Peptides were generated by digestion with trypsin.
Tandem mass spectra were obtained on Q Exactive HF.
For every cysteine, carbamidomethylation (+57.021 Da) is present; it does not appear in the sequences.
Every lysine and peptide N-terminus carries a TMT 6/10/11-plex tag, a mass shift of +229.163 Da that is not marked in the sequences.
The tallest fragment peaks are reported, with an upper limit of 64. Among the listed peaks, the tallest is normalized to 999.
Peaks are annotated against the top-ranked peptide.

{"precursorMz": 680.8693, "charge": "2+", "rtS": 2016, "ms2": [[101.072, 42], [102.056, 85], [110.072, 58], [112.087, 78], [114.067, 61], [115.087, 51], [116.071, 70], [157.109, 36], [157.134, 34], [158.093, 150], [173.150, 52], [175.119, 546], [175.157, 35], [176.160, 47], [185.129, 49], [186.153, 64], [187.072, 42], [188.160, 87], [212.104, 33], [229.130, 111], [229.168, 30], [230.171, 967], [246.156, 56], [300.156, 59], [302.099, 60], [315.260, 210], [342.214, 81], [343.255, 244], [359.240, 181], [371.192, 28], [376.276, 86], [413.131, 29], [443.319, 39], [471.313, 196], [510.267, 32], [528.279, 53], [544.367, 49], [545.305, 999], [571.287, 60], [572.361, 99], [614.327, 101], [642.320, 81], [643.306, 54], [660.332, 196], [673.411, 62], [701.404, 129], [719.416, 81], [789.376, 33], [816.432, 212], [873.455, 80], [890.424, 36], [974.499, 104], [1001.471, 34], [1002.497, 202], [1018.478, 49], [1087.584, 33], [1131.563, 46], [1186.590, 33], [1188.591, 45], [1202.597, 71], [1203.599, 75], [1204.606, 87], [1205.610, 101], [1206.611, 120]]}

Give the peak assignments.
545.31	y5
230.17	intact tag
175.12	y1
343.26	b1
816.43	b5
315.26	a1
1002.50	b7
471.31	b2
660.33	y6
359.24	y3
158.09	y1-NH3
701.40	b4
229.13	y2-NH3
974.50	a7
572.36	b3
102.06	Imm-E
342.21	y3-NH3
642.32	y6-H2O
873.46	b6
112.09	Imm-R-NH3
673.41	a4
302.10	EN[Deamidated]G internal
300.16	GEL internal
246.16	y2
643.31	y6-NH3
528.28	y5-NH3
185.13	LA internal
1018.48	y9
544.37	a3
187.07	GE internal
101.07	Imm-Q
443.32	a2
890.42	y8
157.11	y1-H2O
157.13	LA-CO internal
789.38	y7
371.19	GELA internal

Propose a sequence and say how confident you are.
LQTEN[Deamidated]GELAR
Probability: 99%